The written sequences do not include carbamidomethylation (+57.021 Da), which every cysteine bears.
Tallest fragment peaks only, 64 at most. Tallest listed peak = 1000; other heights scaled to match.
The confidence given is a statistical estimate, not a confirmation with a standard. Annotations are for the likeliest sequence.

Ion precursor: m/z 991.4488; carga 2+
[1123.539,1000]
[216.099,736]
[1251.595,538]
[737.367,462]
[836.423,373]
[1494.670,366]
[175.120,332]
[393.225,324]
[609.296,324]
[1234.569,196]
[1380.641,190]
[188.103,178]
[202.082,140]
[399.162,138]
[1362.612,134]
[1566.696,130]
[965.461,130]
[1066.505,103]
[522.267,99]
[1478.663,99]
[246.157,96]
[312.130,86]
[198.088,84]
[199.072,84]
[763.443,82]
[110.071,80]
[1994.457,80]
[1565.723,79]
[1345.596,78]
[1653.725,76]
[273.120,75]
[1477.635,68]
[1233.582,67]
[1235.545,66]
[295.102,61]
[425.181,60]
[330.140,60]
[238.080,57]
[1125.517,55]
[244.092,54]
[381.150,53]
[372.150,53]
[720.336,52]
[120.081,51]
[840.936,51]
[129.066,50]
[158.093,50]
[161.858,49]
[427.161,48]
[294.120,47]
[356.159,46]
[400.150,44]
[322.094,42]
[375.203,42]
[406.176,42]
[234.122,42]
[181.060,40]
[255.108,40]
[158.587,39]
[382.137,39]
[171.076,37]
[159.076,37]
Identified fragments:
F immonium	120.081
y1-17	158.093
internal SA	159.076
y1	175.120
a2	188.103
b2-18	198.088
b2-17	199.072
internal NS	202.082
b2	216.099
internal NE	244.092
y2	246.157
internal NSA-18	255.108
internal NSA	273.120
b3-18	312.130
b3	330.140
internal NEQ	372.150
y3	393.225
b4-18	399.162
b4-17	400.150
y4	522.267
y5	609.296
y6-17	720.336
y6	737.367
y7	836.423
y8	965.461
y9	1066.505
y10	1123.539
y11-18	1233.582
y11-17	1234.569
y11	1251.595
y12-18	1362.612
y12	1380.641
y13-17	1477.635
y13	1494.670
y14	1565.723
Possible sequences:
1) NTNSANEQGTEVQSEFAR [0.99]
PTMs: none | Theoretical neutral mass: 1980.8773 Da | Intensity explained: 81% | From protein: Ig-like domain-containing protein (HMPREF9195_00510, A0AA87TFS6) | Order not shown by the fragments: N1-T2

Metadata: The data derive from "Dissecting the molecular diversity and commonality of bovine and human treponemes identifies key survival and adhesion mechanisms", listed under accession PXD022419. Experimental condition: material: cell pellet. Protease used: trypsin. Data were collected on Q Exactive.